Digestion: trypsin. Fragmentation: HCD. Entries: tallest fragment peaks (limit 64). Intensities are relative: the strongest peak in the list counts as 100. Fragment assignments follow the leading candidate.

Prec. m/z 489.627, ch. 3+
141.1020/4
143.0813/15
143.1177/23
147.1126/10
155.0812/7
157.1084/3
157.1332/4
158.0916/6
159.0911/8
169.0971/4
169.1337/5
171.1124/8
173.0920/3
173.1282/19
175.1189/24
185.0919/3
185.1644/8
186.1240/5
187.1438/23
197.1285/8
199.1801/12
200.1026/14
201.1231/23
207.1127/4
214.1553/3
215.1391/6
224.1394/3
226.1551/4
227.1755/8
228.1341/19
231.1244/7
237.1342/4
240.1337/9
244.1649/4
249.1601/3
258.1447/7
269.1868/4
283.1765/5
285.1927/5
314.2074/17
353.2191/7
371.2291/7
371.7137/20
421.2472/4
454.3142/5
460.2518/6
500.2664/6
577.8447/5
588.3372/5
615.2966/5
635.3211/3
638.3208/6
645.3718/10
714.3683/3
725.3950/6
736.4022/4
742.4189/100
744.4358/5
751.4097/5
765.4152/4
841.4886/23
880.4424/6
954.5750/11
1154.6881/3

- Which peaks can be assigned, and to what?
  y1 +R 175.12, y4 +SPT 460.25, y6 +GK 645.37, y7 +P 742.42, y7++ 371.71, y8 +V 841.49, y8++ 421.25, y9 +I 954.58, y11 +SL 1154.69, y11++ 577.84, b2 +AA 143.08, b3 +G 200.10, y1-H2O 157.11, y1-NH3 158.09, y7-NH3 725.40, int(GI-CO) 143.12, int(PG) 155.08, int(VP-CO) 169.13, int(GI) 171.11, int(IS-CO) 173.13, int(SP) 185.09, int(GK) 186.12, int(VP) 197.13, int(LI-CO) 199.18, int(IS) 201.12, int(LI) 227.18, int(GIS-H2O) 240.13, int(GIS) 258.14, int(PGK) 283.18, int(ISL) 314.21, int(GISL) 371.23

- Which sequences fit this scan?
  AAGISLIVPGKSPTR 99%

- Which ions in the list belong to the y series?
  y1, y4, y6, y7, y8, y9 and y11.

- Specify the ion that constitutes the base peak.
  The signal at m/z 742.4189 is annotated y7: the last 7 residues (PGKSPTR), charge 1+.

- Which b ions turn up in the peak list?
  b2 and b3.

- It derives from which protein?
  RAP1 GTPase activating protein (RAP1GAP, A0A3Q2HK95), residues 563 to 577.